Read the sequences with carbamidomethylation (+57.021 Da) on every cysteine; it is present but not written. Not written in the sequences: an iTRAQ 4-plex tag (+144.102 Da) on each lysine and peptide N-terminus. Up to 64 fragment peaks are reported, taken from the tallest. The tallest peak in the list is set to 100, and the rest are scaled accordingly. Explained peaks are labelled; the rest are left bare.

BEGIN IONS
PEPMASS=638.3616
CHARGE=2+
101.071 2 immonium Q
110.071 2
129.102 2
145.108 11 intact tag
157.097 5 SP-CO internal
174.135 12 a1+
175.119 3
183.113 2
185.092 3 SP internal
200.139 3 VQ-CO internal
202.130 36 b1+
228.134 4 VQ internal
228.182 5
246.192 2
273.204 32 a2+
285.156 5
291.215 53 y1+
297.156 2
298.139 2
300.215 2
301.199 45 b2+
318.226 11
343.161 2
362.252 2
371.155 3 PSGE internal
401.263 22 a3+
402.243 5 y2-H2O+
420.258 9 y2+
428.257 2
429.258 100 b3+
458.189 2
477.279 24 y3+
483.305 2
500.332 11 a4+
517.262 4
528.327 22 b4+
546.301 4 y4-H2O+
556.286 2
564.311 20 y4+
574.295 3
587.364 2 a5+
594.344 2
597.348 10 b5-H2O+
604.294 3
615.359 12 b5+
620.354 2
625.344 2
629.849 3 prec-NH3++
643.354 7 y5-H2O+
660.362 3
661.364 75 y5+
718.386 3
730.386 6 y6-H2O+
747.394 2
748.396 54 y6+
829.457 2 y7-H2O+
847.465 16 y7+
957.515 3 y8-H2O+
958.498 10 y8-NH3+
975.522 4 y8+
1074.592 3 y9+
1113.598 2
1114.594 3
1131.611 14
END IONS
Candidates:
1) GVQVSPSGEK (confidence 99%)
Modifications: only the fixed ones; Error: +1.0 ppm; Intensity explained: 87%; Bonds covered: 9 of 9; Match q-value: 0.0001; Taxon: Mus musculus; Peptide ends: one end was not made by the enzyme; Residues whose order the peaks leave open: none

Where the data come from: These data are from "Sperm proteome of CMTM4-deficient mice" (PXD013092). The biological material was derived from Mus musculus. Recorded for this sample: material: sperm; itraq mix: Cmtm4 knockout and wild type. Digestion protease: trypsin. Which instrument? Q Exactive.